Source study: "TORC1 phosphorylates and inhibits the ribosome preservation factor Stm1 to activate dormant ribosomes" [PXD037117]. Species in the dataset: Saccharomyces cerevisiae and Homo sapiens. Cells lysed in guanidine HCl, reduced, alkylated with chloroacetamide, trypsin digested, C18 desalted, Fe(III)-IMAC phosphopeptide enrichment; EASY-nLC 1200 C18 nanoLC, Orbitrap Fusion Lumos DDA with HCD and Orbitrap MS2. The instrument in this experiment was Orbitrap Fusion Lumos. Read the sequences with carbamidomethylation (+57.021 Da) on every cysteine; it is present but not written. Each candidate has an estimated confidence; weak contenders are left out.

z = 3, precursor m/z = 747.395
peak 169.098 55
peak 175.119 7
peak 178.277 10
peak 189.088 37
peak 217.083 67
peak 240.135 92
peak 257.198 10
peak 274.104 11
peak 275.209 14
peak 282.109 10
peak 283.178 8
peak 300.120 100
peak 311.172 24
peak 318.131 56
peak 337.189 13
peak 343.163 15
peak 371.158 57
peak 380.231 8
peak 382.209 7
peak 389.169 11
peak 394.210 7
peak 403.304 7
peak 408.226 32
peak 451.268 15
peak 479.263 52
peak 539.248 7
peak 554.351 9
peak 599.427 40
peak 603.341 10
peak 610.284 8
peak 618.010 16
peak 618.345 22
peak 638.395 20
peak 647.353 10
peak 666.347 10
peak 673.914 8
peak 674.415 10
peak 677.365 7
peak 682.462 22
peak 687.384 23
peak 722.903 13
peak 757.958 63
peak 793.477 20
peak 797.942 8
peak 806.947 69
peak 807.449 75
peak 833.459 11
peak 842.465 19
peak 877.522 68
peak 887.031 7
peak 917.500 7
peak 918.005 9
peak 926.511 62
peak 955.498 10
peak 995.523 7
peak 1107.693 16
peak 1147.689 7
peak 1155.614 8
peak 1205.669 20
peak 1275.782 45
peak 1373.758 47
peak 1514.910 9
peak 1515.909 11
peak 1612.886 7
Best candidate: SETAPAAPAAPAPAEKT[Phospho]PVKKK, probability 0.99
PTMs: phosphorylation on T17 | Molecular formula: C96H163N26O33P | Monoisotopic mass: 2239.1613 Da | Share of listed intensity explained: 88% | Order not shown by the fragments: S1-E2, P5-A6, P8-A9, P11-A12, P13-T17, P18-V19
Labelled peaks: 169.098 = AP internal, 189.088 = a2+, 217.083 = b2+, 240.135 = APA internal, 257.198 = y2-H2O+, 275.209 = y2+, 300.120 = b3-H2O+, 311.172 = APAA internal, 318.131 = b3+, 337.189 = PAAP internal, 371.158 = b4-H2O+, 382.209 = y6-NH3++, 389.169 = b4+, 403.304 = y3+, 408.226 = PAAPA internal, 479.263 = PAAPAA internal, 539.248 = b6-H2O+, 554.351 = y10-H3PO4++, 599.427 = y5+, 603.341 = y10++, 610.284 = b7-H2O+, 638.395 = y12-H3PO4++, 673.914 = y13-H3PO4++, 674.415 = y13-H3PO4++ 13C, 682.462 = y6-H3PO4+, 687.384 = y12++, 722.903 = y13++, 757.958 = y15-H3PO4++, 793.477 = y16-H3PO4++, 797.942 = y15-H2O++, 806.947 = y15++, 807.449 = y15++ 13C, 833.459 = y16-H2O++, 842.465 = y16++, 877.522 = y18-H3PO4++, 917.500 = y18-H2O++, 918.005 = y18-NH3++, 926.511 = y18++, 1107.693 = y10-H3PO4+, 1205.669 = y10+, 1275.782 = y12-H3PO4+, 1373.758 = y12+, 1514.910 = y15-H3PO4+, 1515.909 = y15-H3PO4+ 13C, 1612.886 = y15+